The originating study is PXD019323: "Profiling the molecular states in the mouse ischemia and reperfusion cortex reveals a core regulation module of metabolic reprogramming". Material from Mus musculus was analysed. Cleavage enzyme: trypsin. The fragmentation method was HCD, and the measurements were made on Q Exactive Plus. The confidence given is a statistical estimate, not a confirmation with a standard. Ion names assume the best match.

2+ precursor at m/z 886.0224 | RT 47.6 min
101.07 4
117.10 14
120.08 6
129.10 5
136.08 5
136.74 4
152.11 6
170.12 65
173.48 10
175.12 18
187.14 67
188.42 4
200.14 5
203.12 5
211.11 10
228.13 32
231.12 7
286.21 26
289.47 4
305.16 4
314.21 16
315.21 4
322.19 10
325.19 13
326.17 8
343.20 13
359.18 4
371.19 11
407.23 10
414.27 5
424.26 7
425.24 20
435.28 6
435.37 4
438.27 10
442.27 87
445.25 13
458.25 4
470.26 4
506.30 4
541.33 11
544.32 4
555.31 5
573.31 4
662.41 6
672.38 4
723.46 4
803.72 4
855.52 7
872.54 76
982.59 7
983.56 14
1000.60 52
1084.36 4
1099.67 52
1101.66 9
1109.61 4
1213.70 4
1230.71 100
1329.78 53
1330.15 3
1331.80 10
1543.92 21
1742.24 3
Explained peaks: 175.12 y1; 322.19 y2; 435.28 y3; 872.54 y7; 1000.60 y8; 1099.67 y9; 1230.71 y10; 1329.78 y11; 1543.92 y12; 228.13 b2; 442.27 b3; 541.33 b4; 672.38 b5; 305.16 y2-NH3; 855.52 y7-NH3; 983.56 y8-NH3; 211.11 b2-NH3; 424.26 b3-H2O; 425.24 b3-NH3; 200.14 a2; 414.27 a3; 203.12 internal-VM-CO; 231.12 internal-VM; 286.21 internal-K[+86.0368]V-CO; 314.21 internal-K[+86.0368]V; 315.21 internal-QK[+86.0368]-CO; 325.19 internal-VQP; 343.20 internal-QK[+86.0368]; 359.18 internal-MVQ; 438.27 internal-VQPI; 445.25 internal-K[+86.0368]VM; 458.25 internal-VMVQ; 544.32 internal-K[+86.0368]VMV; 573.31 internal-QK[+86.0368]VM; 101.07 imm. Q; 120.08 imm. F
Rank 1: VQK[+86.0368]VMVQPINLIFR (confidence 0.90)
Molecular formula: C82H139N21O20S
Calculated monoisotopic mass: 1770.0226 Da
Intensity explained: 72%
From protein: Small nuclear ribonucleoprotein E (Snrpe, P62305)
Measured neutral mass: 1770.030 Da
Order not shown by the fragments: V1-Q2, P8-L11